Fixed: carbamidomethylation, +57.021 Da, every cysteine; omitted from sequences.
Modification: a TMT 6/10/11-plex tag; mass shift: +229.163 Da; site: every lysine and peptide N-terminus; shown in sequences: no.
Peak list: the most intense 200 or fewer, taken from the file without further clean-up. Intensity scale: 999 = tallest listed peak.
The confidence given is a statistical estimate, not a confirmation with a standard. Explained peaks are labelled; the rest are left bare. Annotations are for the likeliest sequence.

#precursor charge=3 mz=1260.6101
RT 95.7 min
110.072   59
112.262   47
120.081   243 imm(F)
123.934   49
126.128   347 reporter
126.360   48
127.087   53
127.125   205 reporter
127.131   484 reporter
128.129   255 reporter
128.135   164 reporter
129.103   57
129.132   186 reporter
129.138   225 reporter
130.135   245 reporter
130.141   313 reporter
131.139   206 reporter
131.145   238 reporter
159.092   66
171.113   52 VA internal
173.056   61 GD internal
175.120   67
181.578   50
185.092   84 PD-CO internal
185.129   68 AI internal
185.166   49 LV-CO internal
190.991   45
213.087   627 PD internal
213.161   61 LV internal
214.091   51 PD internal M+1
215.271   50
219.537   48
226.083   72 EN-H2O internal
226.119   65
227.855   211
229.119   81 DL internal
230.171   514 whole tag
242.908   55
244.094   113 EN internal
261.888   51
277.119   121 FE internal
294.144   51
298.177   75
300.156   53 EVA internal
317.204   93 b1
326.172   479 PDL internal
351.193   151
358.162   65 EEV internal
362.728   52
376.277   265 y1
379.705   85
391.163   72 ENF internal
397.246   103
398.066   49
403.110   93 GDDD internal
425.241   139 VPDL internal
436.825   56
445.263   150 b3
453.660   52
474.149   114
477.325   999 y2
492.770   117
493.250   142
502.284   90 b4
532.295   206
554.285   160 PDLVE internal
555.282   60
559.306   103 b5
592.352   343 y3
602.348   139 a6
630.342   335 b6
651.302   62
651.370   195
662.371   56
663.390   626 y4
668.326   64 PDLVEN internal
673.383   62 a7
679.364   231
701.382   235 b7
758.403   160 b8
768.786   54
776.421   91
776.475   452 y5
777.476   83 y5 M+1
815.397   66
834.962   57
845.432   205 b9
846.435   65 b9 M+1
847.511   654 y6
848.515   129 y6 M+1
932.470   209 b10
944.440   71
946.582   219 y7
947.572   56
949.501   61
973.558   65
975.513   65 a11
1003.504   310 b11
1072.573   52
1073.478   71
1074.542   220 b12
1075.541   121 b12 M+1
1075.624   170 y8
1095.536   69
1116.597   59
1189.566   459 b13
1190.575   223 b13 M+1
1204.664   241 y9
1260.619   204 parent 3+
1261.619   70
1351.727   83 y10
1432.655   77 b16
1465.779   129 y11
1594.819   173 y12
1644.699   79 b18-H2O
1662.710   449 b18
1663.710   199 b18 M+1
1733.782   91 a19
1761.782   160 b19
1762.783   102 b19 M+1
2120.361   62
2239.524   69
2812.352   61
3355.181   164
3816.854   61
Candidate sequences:
  SGAGGAAGSSAADAGDDDVPDLVENFEEVAIADTK - 0.99
PTMs: only the fixed ones; Molecular formula: C153[13C]8H253N39[15N]2O63; Theoretical neutral mass: 3778.8063 Da; Precursor mass error: +0.6 ppm; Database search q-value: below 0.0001; From protein: Transcription factor BTF3 (bic, Q7KM15); Taxon: Drosophila melanogaster; Observed mass: 3778.808 Da

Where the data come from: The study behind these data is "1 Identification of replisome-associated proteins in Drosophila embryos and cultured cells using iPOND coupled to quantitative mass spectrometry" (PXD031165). Sample species: Drosophila melanogaster. Conditions of this sample: extract: iPOND streptavidin pull-down of EdU-labelled nascent chromatin; multiplexed conditions: EdU pulse and thymidine chase replicates. Peptides were generated by digestion with trypsin. Note that fragmentation was by HCD.